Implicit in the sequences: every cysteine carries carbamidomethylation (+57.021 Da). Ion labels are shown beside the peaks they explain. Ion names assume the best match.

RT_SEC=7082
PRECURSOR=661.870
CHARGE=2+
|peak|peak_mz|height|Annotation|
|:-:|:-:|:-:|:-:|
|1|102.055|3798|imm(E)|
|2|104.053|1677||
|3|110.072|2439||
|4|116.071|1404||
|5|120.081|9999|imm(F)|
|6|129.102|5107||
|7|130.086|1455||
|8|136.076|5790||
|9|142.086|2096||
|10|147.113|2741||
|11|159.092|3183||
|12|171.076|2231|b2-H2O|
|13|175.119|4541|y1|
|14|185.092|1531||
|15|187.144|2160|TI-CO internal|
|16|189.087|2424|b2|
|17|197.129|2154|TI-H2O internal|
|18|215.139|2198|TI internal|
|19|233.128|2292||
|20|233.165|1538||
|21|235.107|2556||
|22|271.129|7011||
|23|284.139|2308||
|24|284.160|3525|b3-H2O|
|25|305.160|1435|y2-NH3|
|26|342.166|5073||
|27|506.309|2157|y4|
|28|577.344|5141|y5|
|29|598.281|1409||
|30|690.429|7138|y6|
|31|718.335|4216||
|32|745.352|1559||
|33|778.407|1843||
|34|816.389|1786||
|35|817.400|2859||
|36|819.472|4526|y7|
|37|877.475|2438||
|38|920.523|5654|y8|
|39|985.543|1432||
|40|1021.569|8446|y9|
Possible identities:
1) STITTELALAFR, firm, 99%
PTMs: none; Calculated monoisotopic mass: 1321.7242 Da; Cleavages seen: 8 of 11; Source protein: Cytosolic Fe-S cluster assembly factor nubp2 (NUBP2, E6ZGY1); Organism: Dicentrarchus labrax; Observed mass: 1321.725 Da; Residues whose order the peaks leave open: S1-T2, L9-F11

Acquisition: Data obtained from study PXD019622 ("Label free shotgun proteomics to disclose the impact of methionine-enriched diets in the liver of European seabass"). Species: Dicentrarchus labrax. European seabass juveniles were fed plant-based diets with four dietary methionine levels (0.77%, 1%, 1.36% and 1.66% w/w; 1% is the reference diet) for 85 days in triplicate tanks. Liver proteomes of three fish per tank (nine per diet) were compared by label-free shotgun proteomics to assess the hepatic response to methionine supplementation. The sample: material: liver; time: 85 days of feeding. The protease here was trypsin. Data were collected on Q Exactive.